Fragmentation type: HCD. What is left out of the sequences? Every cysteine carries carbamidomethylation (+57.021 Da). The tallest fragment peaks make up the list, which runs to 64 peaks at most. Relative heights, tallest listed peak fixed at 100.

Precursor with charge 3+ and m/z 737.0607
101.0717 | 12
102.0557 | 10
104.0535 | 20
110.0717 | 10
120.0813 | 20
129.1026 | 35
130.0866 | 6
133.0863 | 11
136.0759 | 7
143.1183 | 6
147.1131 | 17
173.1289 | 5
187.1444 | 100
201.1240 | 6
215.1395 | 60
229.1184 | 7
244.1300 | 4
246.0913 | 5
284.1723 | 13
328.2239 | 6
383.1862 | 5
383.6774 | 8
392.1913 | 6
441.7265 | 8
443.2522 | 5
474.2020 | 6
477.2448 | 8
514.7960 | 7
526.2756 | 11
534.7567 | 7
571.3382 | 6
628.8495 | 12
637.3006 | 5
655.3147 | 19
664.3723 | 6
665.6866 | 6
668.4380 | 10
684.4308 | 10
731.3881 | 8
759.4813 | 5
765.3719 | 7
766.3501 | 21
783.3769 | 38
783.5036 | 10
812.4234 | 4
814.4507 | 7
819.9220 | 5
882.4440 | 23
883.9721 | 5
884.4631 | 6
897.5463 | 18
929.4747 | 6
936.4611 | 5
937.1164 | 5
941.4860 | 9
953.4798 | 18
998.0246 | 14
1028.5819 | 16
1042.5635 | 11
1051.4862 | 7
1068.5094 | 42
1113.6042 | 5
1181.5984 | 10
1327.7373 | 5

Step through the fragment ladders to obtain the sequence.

Precursor m/z = 737.0607, charge = 3+, neutral mass = 2208.160 Da.

Stepping through the y ions from the C-terminus, beginning from water plus a proton (19.018):
y1 147.1131: +128.0953 = K
y2 284.1723: +137.0592 = H
y4 526.2756: +242.1033 = a gap that fits N + Q (order open)
y5 655.3147: +129.0391 = E
y6 783.3769: +128.0622 = Q
y7 882.4440: +99.0671 = V
y8 953.4798: +71.0358 = A
y9 1068.5094: +115.0296 = D
y10 1181.5984: +113.0890 = L/I
From the last y ion up to MH+: 1027.57 = an unresolved gap

b series read N-terminus first; origin at a proton (1.007):
b2 215.1395: +214.1322 = a gap that fits L/I + T (order open)
b3 328.2239: +113.0844 = L/I
b4 443.2522: +115.0283 = D
b5 571.3382: +128.0860 = K
b6 684.4308: +113.0926 = L/I
b7 783.5036: +99.0728 = V
b8 897.5463: +114.0427 = N
b9 1028.5819: +131.0356 = M
b? 1327.7373: +299.1554 = a gap that fits L/I + W (order open)

Sequence with mass gaps: [gap 214.1322]LDKLVNMLDAVQE[gap 242.1033]HK. Leu and Ile weigh the same, so both are written L.

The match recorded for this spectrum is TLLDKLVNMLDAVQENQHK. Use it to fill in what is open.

The gap of 214.1322 is TL, calculated 214.132.
The gap of 242.1033 is NQ, calculated 242.102.
Its calculated mass is 2208.157 Da, and the precursor gives 2208.160.

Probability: 0.99
Labelled peaks: a2 at 187.1444; b2 at 215.1395; y9 at 1068.5094; y6 at 783.3769; y1-H2O at 129.1026; y7 at 882.4440; y6-NH3 at 766.3501; Imm-M at 104.0535; y5 at 655.3147; b8 at 897.5463; y8 at 953.4798; y1 at 147.1131; b9 at 1028.5819; y17²⁺ at 998.0246; y2 at 284.1723; b11²⁺ at 628.8495; Imm-Q at 101.0717; y4 at 526.2756; y10 at 1181.5984; b7 at 783.5036; b6 at 684.4308; Imm-E at 102.0557; Imm-H at 110.0717; y16²⁺ at 941.4860; y8²⁺ at 477.2448; y7²⁺ at 441.7265; y6-NH3²⁺ at 383.6774; parent-NH3³⁺ at 731.3881; y6-H2O at 765.3719; LD internal at 229.1184; y9²⁺ at 534.7567; y9-NH3 at 1051.4862; b9²⁺ at 514.7960; LD-CO internal at 201.1240; y1-NH3 at 130.0866; b3 at 328.2239; b5 at 571.3382; y17³⁺ at 665.6866; y6²⁺ at 392.1913; NMLD internal at 474.2020; b12²⁺ at 664.3723; y8-NH3 at 936.4611; b12 at 1327.7373; b4 at 443.2522; NM internal at 246.0913; y5-H2O at 637.3006; y14²⁺ at 819.9220; y15²⁺ at 883.9721; y6-H2O²⁺ at 383.1862; DK internal at 244.1300